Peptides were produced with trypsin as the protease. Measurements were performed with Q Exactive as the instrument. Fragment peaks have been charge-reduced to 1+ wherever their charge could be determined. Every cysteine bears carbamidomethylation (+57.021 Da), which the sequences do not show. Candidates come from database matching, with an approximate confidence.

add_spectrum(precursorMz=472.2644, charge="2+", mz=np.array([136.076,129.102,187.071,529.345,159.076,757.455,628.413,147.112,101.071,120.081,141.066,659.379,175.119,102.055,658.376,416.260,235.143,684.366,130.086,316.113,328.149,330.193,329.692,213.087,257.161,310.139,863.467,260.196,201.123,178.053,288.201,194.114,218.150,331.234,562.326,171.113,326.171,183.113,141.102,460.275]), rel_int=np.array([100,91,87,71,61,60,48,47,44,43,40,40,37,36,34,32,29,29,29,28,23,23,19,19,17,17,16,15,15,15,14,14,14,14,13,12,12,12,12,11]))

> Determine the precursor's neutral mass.
The neutral mass is 942.514 Da, from (m/z − 1.00728) × 2.

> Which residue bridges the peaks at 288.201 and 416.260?
For a gap of 128.059, the match is glutamine (Q), with residue mass 128.059.

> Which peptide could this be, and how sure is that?
GEEVIQLR (99%)

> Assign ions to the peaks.
imm(Q) (101.071), imm(E) (102.055), a_2 (159.076), y_1 (175.119), b_2 (187.071), y_2 (288.201), b_3 (316.113), y_3 (416.260), y_4 (529.345), y_5 (628.413), y_6 (757.455)

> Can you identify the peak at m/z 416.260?
At m/z 416.260 the ion is y_3, which denotes the last 3 residues (QLR), charge 1+.

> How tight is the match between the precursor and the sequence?
Calc. m/z 472.2640, error +0.8 ppm.

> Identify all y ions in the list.
y1, y2, y3, y4, y5 and y6.

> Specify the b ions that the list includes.
b2 and b3.